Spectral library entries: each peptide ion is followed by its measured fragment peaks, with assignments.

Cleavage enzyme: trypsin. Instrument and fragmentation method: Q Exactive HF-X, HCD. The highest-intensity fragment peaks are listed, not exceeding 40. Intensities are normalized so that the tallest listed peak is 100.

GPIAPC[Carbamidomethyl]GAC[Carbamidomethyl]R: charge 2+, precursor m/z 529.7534
110.073 <7>
127.088 <21> <a2+>
129.104 <37>
130.088 <10>
136.064 <5>
136.078 <20>
147.115 <17>
155.084 <44> <b2+>
175.121 <8> <y1+>
183.152 <10>
187.110 <5>
209.106 <6>
217.144 <5>
226.121 <8>
240.174 <10> <a3+>
249.163 <14>
250.163 <12>
268.169 <28> <b3+>
277.158 <5>
300.924 <6>
311.212 <15> <a4+>
318.153 <10>
339.207 <13> <b4+>
360.653 <16> <y6++>
372.729 <19>
396.175 <6> <y7++>
416.998 <5>
422.257 <5>
463.215 <6> <y4+>
520.305 <6>
623.241 <7> <y5+>
720.301 <100> <y6+>
780.464 <7>
781.470 <13>
791.334 <36> <y7+>
792.348 <9>
818.411 <9>
852.456 <5>
904.422 <8> <y8+>
931.493 <7>
Est. probability: 99%

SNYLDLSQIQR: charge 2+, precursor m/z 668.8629
115.052 <8>
132.079 <40>
136.077 <31> <imm(Y)>
157.063 <6>
175.121 <12> <y1+>
184.074 <6> <b2-H2O+>
185.058 <10> <b2-NH3+>
202.085 <87> <b2+>
209.059 <9>
215.117 <6>
218.153 <8>
226.085 <34>
243.112 <100>
249.163 <12>
300.927 <6>
303.181 <10> <y2+>
309.184 <9>
311.175 <8>
320.128 <13>
322.143 <6>
339.171 <9>
348.123 <5> <b3-NH3+>
356.197 <38>
365.150 <43> <b3+>
392.186 <10> <internal YLD>
416.267 <9> <y3+>
418.272 <11>
433.216 <11>
544.326 <12> <y4+>
581.341 <8>
631.361 <45> <y5+>
682.387 <9>
744.445 <35> <y6+>
753.422 <15>
859.473 <92> <y7+>
868.452 <36>
972.560 <49> <y8+>
981.537 <60>
1094.622 <38>
1135.625 <19> <y9+>
Est. probability: 90%

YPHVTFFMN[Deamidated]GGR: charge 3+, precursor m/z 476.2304
103.056 <4>
104.055 <28> <imm(M)>
110.073 <7> <imm(H)>
120.083 <100> <imm(F)>
129.104 <5>
136.078 <20> <imm(Y)>
158.095 <6> <y1-NH3+>
173.131 <6>
175.122 <8> <y1+>
199.183 <5>
203.121 <5>
209.143 <4> <internal HV-CO>
227.179 <4>
235.122 <13> <internal PH>
237.138 <7> <internal HV>
251.125 <5>
289.166 <55> <y3+>
334.192 <6> <internal PHV>
350.683 <4>
359.198 <3>
387.167 <8> <y4-NH3+>
398.188 <4> <b3+>
404.194 <80> <y4+>
417.231 <5>
485.257 <4> <internal HVTF>
497.259 <4> <b4+>
535.236 <50> <y5+>
580.293 <5> <b5-H2O+>
582.313 <6> <internal PHVTF>
598.306 <6> <b5+>
682.309 <11> <y6+>
700.353 <3>
701.360 <3>
717.382 <5> <a6+>
724.370 <5>
727.365 <8> <b6-H2O+>
729.381 <6> <internal PHVTFF>
745.377 <15> <b6+>
864.447 <5> <a7+>
892.447 <10> <b7+>
Est. probability: 99%